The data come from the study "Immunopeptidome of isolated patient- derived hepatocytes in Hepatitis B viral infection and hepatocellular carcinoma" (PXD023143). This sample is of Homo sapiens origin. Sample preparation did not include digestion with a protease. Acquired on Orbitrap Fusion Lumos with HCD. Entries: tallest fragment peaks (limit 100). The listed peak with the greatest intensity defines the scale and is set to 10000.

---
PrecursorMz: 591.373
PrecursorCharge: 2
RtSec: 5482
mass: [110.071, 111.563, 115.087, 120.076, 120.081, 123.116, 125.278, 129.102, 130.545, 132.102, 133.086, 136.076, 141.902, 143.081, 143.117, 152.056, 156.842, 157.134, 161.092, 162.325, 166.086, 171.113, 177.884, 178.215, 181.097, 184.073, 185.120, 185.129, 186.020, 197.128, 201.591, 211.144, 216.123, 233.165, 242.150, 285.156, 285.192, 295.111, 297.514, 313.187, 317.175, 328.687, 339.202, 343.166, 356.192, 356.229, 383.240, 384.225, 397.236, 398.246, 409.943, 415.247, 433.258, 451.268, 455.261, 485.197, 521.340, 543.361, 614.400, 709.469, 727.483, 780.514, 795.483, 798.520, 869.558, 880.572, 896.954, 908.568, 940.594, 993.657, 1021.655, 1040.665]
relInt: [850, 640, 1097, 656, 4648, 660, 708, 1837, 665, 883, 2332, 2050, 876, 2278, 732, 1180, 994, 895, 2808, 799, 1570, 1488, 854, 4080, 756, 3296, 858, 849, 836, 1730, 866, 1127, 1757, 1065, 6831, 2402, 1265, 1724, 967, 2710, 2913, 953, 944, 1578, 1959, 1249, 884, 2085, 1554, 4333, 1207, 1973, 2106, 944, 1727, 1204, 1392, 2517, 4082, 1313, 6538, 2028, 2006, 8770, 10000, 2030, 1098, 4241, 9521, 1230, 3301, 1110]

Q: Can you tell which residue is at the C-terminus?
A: That is alanine (A).

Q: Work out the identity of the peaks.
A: 869.558 [y9], 940.594 [y10], 798.520 [y8], 242.150 [b3], 727.483 [y7], 398.246 [b9²⁺], 908.568 [b10], 614.400 [y6], 1021.655 [b11], 161.092 [y2], 313.187 [b4], 543.361 [y5], 143.081 [b2], 384.225 [b5], 880.572 [a10], 795.483 [b9], 455.261 [b6], 171.113 [int. AV], 285.192 [a4], 356.229 [a5], 993.657 [a11], 115.087 [a2], 157.134 [int. AL-CO], 185.129 [int. AL], 143.117 [int. AV-CO]

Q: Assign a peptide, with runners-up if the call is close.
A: AAVAAALARLLAA
Certainty: 0.99

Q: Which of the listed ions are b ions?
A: b2, b3, b4, b5, b6, b9, b10 and b11.

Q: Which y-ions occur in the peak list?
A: y2, y5, y6, y7, y8, y9 and y10.

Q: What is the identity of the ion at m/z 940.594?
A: What appears at m/z 940.594 is y10, namely the last 10 residues (AAALARLLAA), charge 1+.